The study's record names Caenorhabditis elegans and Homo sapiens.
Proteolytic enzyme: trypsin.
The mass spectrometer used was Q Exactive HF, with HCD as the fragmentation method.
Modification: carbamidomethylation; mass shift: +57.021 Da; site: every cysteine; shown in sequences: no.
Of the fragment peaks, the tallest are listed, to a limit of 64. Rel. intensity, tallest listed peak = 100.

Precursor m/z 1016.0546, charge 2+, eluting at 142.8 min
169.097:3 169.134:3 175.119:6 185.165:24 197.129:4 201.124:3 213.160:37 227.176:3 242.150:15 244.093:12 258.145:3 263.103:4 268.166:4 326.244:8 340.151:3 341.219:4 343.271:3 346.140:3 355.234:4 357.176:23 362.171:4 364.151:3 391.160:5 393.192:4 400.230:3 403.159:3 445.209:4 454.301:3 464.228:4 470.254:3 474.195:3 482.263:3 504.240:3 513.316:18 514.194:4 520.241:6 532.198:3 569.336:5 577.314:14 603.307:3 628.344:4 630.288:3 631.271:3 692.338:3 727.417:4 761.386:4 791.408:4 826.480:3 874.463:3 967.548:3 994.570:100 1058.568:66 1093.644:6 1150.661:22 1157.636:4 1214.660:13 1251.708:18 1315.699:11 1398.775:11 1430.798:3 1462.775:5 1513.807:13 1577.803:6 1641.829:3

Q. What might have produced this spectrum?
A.
#1 VILQDFTGVPAVVDLAAM(+15.99)R (0.99)

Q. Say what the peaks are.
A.
175.119 y1
185.165 a2
213.160 b2
258.145 internal TGV
268.166 internal VPA
326.244 b3
346.140 internal DFT-H2O
355.234 internal ILQ
357.176 internal LQD
364.151 internal DFT
391.160 internal QDF
393.192 y3
400.230 y4-CH4SO
454.301 b4
464.228 y4
482.263 internal PAVVD
513.316 y5-CH4SO
569.336 b5
577.314 y5
628.344 y6-CH4SO
692.338 y6
791.408 y7
826.480 y8-CH4SO
874.463 b8
994.570 y10-CH4SO
1058.568 y10
1093.644 y11-CH4SO
1150.661 y12-CH4SO
1157.636 y11
1214.660 y12
1251.708 y13-CH4SO
1315.699 y13
1398.775 y14-CH4SO
1462.775 y14
1513.807 y15-CH4SO
1577.803 y15

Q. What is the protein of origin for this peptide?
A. Cytoplasmic aconitate hydratase (aco-1, Q23500, Caenorhabditis elegans), residues 81 to 99.